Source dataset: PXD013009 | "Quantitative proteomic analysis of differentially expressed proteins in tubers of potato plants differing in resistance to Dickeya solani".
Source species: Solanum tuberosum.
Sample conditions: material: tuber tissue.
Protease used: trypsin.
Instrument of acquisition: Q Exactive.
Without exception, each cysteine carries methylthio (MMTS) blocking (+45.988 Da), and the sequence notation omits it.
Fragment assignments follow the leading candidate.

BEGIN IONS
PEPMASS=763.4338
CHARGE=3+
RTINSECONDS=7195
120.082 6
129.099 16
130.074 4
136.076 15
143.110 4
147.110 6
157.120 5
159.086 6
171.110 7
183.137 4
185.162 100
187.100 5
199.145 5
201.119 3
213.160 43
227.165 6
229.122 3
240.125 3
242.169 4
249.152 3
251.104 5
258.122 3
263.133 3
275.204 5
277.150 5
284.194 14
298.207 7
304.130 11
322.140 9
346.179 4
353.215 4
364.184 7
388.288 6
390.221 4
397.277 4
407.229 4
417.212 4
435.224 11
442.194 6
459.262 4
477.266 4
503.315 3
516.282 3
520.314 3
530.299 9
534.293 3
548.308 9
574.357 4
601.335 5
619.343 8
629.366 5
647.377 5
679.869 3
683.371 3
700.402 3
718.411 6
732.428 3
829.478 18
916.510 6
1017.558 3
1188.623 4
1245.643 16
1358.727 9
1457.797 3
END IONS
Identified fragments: 136.076 imm Y | 147.110 y1 | 185.162 a2 | 213.160 b2 | 251.104 SY internal | 275.204 y2 | 284.194 b3 | 304.130 ASY-18 internal | 322.140 ASY internal | 346.179 SYL-18 internal | 353.215 b4-18 | 364.184 SYL internal | 388.288 y3 | 435.224 IASY internal | 442.194 PSAAD internal | 503.315 y4 | 516.282 b5-18 | 534.293 b5 | 574.357 y5 | 629.366 b6-18 | 647.377 b6 | 679.869 y14^2 | 732.428 y7 | 829.478 y8 | 916.510 y9 | 1017.558 y10 | 1188.623 y12 | 1245.643 y13 | 1358.727 y14 | 1457.797 y15
Peptide call: VIASYLLAVLGGNTSPSAADLKK (98%)
Modifications: none
Elemental formula: C103H174N26O32
Error: +0.4 ppm
Measured neutral mass: 2287.280 Da
Stretches of unproven order: V1-I2, S4-Y5, L7-A8, G12-N13, S17-A18